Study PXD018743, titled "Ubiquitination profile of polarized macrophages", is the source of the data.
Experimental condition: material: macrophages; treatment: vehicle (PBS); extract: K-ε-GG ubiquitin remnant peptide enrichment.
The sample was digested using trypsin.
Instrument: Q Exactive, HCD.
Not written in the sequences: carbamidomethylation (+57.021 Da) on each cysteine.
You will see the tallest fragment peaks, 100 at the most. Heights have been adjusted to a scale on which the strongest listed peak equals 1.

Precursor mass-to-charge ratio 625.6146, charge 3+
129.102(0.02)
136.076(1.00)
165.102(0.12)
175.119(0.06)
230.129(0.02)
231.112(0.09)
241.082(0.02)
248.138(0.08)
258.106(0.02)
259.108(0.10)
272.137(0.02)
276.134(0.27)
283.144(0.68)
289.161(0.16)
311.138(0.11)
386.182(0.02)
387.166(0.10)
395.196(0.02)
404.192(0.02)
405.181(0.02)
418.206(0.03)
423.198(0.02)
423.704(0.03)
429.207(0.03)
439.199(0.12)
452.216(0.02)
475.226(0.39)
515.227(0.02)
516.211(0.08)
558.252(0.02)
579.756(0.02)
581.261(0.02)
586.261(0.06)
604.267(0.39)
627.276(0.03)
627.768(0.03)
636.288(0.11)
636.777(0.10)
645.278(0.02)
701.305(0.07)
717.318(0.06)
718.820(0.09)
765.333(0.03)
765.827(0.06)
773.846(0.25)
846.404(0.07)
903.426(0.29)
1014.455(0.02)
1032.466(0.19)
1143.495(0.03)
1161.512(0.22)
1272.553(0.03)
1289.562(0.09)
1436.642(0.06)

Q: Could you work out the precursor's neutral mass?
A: 1873.822 Da, where the mass equals 3 times (m/z − 1.00728).

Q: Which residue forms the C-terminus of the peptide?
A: Arginine (R)

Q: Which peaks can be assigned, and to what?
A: y1 +R (175.119), y2 +N (289.161), y3 +E (418.206), y4 +G (475.226), y5 +E (604.267), y6 +K[+114.0429] (846.404), y6++ (423.704), y7 +G (903.426), y7++ (452.216), y8 +E (1032.466), y9 +E (1161.512), y9++ (581.261), y10 +Q (1289.562), y11 +F (1436.642), y11++ (718.820), b2 +YF (311.138), b3 +Q (439.199), b4 +F (586.261), b9++ (636.288), y2-NH3 (272.137), y8-H2O (1014.455), y9-H2O (1143.495), y10-NH3 (1272.553), y10-NH3++ (636.777), y12-H2O++ (773.846), b9-H2O++ (627.276), b9-NH3++ (627.768), a2 (283.144), int. FQ-CO (248.138), int. QE (258.106), int. FQ (276.134), int. QFQ (404.192), int. FQF (423.198), int. EGK[+114.0429] (429.207), int. EEGK[+114.0429] (558.252), imm Y (136.076)

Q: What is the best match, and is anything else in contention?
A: YFQFQEEGK[+114.0429]EGENR (confident, 99%)

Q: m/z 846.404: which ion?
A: Peak at m/z 846.404, assigned y6: the last 6 residues (KEGENR), charge 1+.

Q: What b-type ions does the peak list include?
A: b2, b3, b4 and b9.

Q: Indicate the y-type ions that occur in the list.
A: y1, y2, y3, y4, y5, y6, y7, y8, y9, y10 and y11.